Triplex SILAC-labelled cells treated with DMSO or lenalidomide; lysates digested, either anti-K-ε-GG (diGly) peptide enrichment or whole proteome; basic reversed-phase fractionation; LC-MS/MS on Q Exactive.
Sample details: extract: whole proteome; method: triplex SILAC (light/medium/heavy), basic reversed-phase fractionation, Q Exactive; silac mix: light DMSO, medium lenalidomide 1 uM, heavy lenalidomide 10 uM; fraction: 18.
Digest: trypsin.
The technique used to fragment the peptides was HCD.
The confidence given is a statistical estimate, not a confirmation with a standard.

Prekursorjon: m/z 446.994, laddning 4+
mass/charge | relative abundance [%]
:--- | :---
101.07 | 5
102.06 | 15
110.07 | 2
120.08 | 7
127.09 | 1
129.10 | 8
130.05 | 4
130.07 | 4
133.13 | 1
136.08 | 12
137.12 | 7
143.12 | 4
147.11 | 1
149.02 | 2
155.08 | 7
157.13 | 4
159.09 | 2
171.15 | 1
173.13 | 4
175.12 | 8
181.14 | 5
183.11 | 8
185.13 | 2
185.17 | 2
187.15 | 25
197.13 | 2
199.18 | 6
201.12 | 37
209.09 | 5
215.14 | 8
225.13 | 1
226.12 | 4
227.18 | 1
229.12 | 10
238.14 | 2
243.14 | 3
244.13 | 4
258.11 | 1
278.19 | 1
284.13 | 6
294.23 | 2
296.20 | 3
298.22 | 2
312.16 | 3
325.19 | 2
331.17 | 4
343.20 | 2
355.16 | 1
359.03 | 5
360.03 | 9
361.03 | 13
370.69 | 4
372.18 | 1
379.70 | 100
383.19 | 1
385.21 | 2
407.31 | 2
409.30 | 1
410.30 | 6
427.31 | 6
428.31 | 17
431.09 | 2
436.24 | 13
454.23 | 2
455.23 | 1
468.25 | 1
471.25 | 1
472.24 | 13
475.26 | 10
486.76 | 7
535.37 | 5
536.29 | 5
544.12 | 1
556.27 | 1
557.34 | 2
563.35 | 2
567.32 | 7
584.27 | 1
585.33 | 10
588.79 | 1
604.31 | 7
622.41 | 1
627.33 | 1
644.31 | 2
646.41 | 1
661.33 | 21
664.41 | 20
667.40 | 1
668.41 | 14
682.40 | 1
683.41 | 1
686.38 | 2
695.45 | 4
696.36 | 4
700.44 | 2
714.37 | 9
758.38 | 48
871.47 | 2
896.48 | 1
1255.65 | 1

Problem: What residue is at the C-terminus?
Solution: R = arginine.

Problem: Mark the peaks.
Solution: {"Imm-E": 102.06, "int. PG-CO": 127.09, "int. PG": 155.08, "y4(3+)": 159.09, "int. VT-CO": 173.13, "y1": 175.12, "int. VT-H2O": 183.11, "int. TL-CO": 187.15, "int. TL-H2O": 197.13, "int. VT": 201.12, "int. TL": 215.14, "int. EL-H2O": 225.13, "b2-H2O": 226.12, "int. VE": 229.12, "y4(2+)": 238.14, "int. EL": 243.14, "b2": 244.13, "int. PGE": 284.13, "b3-H2O": 325.19, "y6(2+)": 331.17, "b3": 343.20, "y7-H2O(2+)": 370.69, "int. ELE": 372.18, "y7(2+)": 379.70, "y8(2+)": 436.24, "b4-H2O": 454.23, "b4": 472.24, "y4": 475.26, "y9(2+)": 486.76, "y10(2+)": 536.29, "a5": 557.34, "b5-H2O": 567.32, "int. PGEGKD": 584.27, "b5": 585.33, "y5": 604.31, "y6-NH3": 644.31, "y6": 661.33, "a6": 686.38, "b6-H2O": 696.36, "b6": 714.37, "y7": 758.38, "y8": 871.47, "b8-H2O": 896.48}

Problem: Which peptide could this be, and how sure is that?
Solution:
1. DKVELEVTLPGEGKDR, probability 99%

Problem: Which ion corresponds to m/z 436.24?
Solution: What appears at m/z 436.24 is y8(2+), namely the last 8 residues (LPGEGKDR), charge 2+.

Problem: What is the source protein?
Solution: Protein argonaute-2 (AGO2, Q9UKV8), residues 111 to 126.